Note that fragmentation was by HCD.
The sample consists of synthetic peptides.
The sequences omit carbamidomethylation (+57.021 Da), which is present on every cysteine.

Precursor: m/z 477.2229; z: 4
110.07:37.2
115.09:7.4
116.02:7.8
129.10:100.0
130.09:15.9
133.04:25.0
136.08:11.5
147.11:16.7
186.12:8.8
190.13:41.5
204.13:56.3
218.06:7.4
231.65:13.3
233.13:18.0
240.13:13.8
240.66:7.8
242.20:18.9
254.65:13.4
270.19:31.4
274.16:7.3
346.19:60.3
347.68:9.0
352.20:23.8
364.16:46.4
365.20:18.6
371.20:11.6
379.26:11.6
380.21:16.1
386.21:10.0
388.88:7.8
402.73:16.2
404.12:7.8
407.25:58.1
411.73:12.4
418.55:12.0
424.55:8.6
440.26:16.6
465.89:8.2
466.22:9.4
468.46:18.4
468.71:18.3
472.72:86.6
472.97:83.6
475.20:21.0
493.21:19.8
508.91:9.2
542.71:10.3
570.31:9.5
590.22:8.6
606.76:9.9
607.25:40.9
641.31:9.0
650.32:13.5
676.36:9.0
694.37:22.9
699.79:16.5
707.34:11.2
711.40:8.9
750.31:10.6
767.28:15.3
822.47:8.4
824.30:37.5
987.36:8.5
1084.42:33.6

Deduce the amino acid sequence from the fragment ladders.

Precursor record: m/z 477.2229 | charge 4+ | neutral mass 1904.862 Da.

y series, C-terminal residue first, counted from water plus a proton (19.018):
y1 147.11: +128.09 = K
y2 204.13: +57.02 = G
y3 364.16: +160.03 = C(+57.02)
y4 493.21: +129.05 = E
y5 607.25: +114.04 = N
y6 767.28: +160.03 = C(+57.02)
y7 824.30: +57.02 = G
y8 987.36: +163.06 = Y
y9 1084.42: +97.06 = P
Between the last y ion and the whole peptide (MH+): 821.45 = a gap, not read here

b series read N-terminus first; origin at a proton (1.007):
b2 270.19: +269.18 = a gap consistent with L/I + R
b3 407.25: +137.06 = H
b? 694.37: +287.12 = a gap consistent with T + W
b? 822.47: +128.10 = K

These steps get as far as [gap 269.18]H[gap 287.12]KPYGCNECGK, leaving the gaps open.

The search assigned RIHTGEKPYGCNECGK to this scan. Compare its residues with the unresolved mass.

269.18: RI, 269.185 by calculation
287.12: TGE, 287.112 by calculation
The peptide's calculated mass is 1904.862 Da.

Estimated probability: 0.99
Peaks accounted for: 147.11 y1, 204.13 y2, 364.16 y3, 493.21 y4, 607.25 y5, 767.28 y6, 824.30 y7, 987.36 y8, 1084.42 y9, 542.71 y9++, 606.76 y10++, 699.79 y12++, 750.31 y13++, 270.19 b2, 407.25 b3, 254.65 b4++, 694.37 b6, 347.68 b6++, 822.47 b7, 411.73 b7++, 570.31 b10++, 650.32 b11++, 707.34 b12++, 129.10 y1-H2O, 130.09 y1-NH3, 186.12 y2-H2O, 475.20 y4-H2O, 590.22 y5-NH3, 274.16 b5-H2O++, 676.36 b6-H2O, 402.73 b7-H2O++, 641.31 b11-H2O++, 242.20 a2, 379.26 a3, 472.72 precursor-H2O++++, 472.97 precursor-NH3++++, 218.06 int(GC), 352.20 int(IHT), 404.12 int(CNE), 110.07 imm(H), 133.04 imm(C(cam)), 136.08 imm(Y)